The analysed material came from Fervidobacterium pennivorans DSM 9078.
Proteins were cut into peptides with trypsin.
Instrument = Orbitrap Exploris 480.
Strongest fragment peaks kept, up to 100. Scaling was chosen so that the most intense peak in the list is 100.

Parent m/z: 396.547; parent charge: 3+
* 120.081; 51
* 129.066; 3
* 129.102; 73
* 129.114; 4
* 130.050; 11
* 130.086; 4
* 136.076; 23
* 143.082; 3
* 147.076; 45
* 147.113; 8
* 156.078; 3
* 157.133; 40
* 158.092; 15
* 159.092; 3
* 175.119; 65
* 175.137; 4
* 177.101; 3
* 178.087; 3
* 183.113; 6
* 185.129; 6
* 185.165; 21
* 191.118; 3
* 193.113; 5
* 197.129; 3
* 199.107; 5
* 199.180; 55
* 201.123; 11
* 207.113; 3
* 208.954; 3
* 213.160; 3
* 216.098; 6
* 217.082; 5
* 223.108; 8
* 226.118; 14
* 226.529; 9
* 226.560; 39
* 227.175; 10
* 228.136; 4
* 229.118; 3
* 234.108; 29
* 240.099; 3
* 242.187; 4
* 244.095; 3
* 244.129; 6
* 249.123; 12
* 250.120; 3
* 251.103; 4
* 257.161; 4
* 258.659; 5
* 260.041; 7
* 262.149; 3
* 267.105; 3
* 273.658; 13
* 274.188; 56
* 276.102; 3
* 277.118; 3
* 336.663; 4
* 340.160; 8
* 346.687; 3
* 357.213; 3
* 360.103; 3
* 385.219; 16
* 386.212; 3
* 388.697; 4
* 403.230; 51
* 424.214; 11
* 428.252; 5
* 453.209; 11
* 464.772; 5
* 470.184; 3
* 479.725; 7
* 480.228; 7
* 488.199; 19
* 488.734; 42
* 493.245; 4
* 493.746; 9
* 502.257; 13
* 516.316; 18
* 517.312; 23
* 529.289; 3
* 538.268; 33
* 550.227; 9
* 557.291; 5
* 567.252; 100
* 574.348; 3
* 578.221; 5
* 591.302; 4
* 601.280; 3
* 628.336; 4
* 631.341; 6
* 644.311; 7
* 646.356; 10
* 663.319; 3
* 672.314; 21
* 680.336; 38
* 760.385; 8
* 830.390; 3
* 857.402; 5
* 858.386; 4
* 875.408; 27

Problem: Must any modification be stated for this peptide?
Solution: No, none to report.

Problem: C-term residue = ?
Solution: It is arginine (R).

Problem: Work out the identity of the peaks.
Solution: [(129.11, "imm. R"), (157.13, "a2"), (158.09, "y1-17"), (175.12, "y1"), (185.13, "b2"), (193.11, "y3-18^2"), (257.16, "y2-17"), (258.66, "y4^2"), (274.19, "y2"), (336.66, "b6^2"), (357.21, "internal LKD"), (360.10, "internal DED"), (385.22, "y3-18"), (403.23, "y3"), (428.25, "b4"), (488.20, "internal KDED"), (493.25, "y8-18^2"), (493.75, "y8-17^2"), (502.26, "y8^2"), (516.32, "y4"), (557.29, "b5"), (631.34, "y5"), (672.31, "b6"), (760.39, "y6"), (857.40, "y7-18"), (858.39, "y7-17"), (875.41, "y7")]

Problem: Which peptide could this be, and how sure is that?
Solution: ALKDEDLEVR - high, 99%

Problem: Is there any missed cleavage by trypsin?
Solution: The enzyme failed to cut after K3, giving a count of 1.

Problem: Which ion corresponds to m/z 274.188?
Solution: Ion y2 is the peak at m/z 274.188: the last 2 residues (VR), charge 1+.

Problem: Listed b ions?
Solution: b2, b4, b5 and b6.